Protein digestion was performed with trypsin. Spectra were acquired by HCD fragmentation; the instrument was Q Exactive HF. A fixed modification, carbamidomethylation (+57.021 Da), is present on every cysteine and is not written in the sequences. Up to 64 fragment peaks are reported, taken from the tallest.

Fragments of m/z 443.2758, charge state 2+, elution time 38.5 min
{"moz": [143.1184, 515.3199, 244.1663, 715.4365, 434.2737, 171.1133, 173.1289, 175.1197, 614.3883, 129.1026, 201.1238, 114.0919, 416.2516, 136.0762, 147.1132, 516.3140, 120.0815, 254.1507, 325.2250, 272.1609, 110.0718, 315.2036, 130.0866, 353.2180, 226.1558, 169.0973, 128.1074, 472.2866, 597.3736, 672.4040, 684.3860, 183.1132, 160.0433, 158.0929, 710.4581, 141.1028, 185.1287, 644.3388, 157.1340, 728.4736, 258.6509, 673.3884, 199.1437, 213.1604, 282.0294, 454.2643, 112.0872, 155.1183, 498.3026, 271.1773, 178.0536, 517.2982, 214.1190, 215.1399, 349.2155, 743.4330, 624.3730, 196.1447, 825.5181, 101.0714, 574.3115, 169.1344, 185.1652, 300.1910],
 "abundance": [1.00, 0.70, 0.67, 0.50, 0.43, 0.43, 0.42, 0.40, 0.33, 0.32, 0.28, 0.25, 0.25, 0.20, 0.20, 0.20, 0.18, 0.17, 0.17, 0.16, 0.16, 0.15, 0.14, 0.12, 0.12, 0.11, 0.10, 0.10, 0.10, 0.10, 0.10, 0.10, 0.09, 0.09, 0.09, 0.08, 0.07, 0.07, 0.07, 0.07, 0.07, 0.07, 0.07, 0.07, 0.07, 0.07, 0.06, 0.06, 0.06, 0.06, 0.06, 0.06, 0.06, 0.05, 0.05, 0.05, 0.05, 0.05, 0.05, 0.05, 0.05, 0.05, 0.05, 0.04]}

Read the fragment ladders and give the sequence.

The precursor ion (m/z 443.2758, charge 2+) has a neutral mass of 884.537 Da.

In the y series, reading runs from the C-terminus and begins at water plus a proton (19.018):
y1 147.1132: +128.0954 = K
y2 244.1663: +97.0531 = P
y3 315.2036: +71.0373 = A
y4 416.2516: +101.0480 = T
y5 515.3199: +99.0683 = V
y6 614.3883: +99.0684 = V
y7 715.4365: +101.0482 = T
Final y -> MH+: 170.11 = possibly A + V, or G + L/I

b series, N-terminal residue first, counted from a proton (1.007):
b2 171.1133: +170.1060 = possibly A + V, or G + L/I
b3 272.1609: +101.0476 = T

These singly charged ions give only part of the sequence: (170.1060 Da)TVVTAPK.

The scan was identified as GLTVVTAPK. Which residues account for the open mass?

GL accounts for the 170.1060 gap (calc. 170.106).
Calculated mass 884.533 Da; observed 884.537 Da.

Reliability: 99%
Assignments: y1 147.1132, y2 244.1663, y3 315.2036, y4 416.2516, y5 515.3199, y6 614.3883, y7 715.4365, b2 171.1133, b3 272.1609, y1-H2O 129.1026, y1-NH3 130.0866, y2-H2O 226.1558, y7-H2O^2 349.2155, b3-H2O 254.1507, b4-H2O 353.2180, b7-H2O 624.3730, a2 143.1184, precursor-H2O^2 434.2737, int(AP-CO) 141.1028, int(AP) 169.0973, int(TV-CO) 173.1289, int(TV-H2O) 183.1132, int(VV) 199.1437, int(TV) 201.1238, int(LT) 215.1399, int(TVV) 300.1910